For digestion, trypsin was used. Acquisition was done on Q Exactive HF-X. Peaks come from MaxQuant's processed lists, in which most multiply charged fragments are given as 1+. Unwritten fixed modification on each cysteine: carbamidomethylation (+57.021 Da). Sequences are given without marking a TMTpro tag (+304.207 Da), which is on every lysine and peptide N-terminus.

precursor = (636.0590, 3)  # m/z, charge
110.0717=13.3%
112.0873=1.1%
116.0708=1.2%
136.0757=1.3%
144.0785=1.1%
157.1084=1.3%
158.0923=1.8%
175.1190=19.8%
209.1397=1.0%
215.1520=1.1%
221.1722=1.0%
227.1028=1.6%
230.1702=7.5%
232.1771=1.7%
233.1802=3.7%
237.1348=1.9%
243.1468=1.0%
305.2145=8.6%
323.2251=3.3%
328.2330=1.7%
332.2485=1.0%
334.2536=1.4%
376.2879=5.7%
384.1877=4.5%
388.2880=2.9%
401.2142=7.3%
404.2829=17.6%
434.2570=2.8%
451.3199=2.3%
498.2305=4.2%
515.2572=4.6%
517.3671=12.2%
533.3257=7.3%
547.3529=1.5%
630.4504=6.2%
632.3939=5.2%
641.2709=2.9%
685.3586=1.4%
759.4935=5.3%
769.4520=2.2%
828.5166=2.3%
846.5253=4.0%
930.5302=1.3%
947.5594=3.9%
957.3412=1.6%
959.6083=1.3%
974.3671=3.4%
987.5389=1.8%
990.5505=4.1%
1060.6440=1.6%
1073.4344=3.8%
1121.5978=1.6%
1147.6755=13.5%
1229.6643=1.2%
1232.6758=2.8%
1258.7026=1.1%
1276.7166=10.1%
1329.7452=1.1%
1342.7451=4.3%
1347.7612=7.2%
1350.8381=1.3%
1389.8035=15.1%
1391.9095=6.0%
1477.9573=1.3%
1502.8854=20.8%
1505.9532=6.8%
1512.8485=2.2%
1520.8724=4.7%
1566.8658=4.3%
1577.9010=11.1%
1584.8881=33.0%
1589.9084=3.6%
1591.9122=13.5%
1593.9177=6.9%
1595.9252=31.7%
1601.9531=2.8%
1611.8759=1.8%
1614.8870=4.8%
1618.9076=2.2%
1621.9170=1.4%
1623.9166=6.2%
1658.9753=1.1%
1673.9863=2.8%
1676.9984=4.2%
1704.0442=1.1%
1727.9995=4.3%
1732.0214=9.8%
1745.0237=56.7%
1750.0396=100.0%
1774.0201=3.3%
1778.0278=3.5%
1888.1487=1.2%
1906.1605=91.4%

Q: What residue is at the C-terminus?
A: R = arginine.

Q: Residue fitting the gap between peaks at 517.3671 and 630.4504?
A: The difference is 113.0833, which corresponds to leucine or isoleucine (L/I), residue mass 113.0841.

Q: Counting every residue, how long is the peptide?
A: It contains 11 residues.

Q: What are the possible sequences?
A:
1. VIIESIKNPER	99%

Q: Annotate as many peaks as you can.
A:
175.1190,y1
401.2142,y3
515.2572,y4
947.5594,y5
1060.6440,y6
1147.6755,y7
1276.7166,y8
1389.8035,y9
1502.8854,y10
404.2829,b1
517.3671,b2
630.4504,b3
759.4935,b4
846.5253,b5
959.6083,b6
1391.9095,b7
1505.9532,b8
157.1084,y1-H2O
158.0923,y1-NH3
384.1877,y3-NH3
498.2305,y4-NH3
930.5302,y5-NH3
1258.7026,y8-H2O
828.5166,b5-H2O
376.2879,a1
1477.9573,a8
1906.1605,parent
112.0873,R-NH3 immonium
305.2145,whole tag

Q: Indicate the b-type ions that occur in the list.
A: b1, b2, b3, b4, b5, b6, b7 and b8.

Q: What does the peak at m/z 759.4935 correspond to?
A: Peak m/z 759.4935 -> b4: the first 4 residues (VIIE), charge 1+.

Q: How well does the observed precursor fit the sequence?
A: The error is +0.4 ppm, given a calculated m/z of 636.0588.

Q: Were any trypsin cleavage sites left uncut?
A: The peptide has 1, after K7.